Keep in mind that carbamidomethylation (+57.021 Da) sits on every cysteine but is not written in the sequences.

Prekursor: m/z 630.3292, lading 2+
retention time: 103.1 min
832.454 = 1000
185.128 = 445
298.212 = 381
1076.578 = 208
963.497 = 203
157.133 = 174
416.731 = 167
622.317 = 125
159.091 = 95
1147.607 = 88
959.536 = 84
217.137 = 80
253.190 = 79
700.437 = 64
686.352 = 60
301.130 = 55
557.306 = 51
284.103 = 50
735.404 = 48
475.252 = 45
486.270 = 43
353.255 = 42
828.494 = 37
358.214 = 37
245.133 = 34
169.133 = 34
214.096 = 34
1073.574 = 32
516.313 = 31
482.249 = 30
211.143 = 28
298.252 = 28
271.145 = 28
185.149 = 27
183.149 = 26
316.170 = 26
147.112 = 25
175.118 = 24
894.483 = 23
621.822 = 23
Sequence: WNMQALDIIR
Certainty: strong, 90%
Lower-ranked matches: none found
Modified residues: none; Molecular formula: C56H90N16O15S; Precursor mass error: -4.3 ppm; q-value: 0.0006; Order not shown by the fragments: A5-L6, D7-I9
Annotated peaks:
159.091,imm. W
959.536,y8
700.437,y6
301.130,b2
284.103,b2-NH3
828.494,y7
1073.574,y9
516.313,y4
175.118,y1
621.822,precursor-NH3++
Further peaks fit a co-eluting peptide: IALMPLFQAEK, 2+, precursor 630.85. Ions: y1 147.112, b2 185.128, b3 298.212, y4 475.252, y5 622.317, y6 735.404, y7 832.454, y8 963.497, y9 1076.578

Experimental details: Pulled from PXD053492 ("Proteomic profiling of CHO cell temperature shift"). Species: Cricetulus griseus. The study asks how lowering culture temperature changes the proteome of a monoclonal antibody-producing CHO-K1 cell line. Shake-flask cultures were grown at 37 °C, and after 48 h some flasks were shifted to 31 °C while the others stayed at 37 °C. Cells were sampled for label-free LC-MS/MS proteomics. Experimental condition: strain: CHO-K1 (monoclonal antibody producing); material: cells; medium: SFM-II; treatment: 37 °C (no shift). The protein sample was treated with trypsin for digestion. Mass spectrometer Orbitrap Eclipse, fragmentation HCD.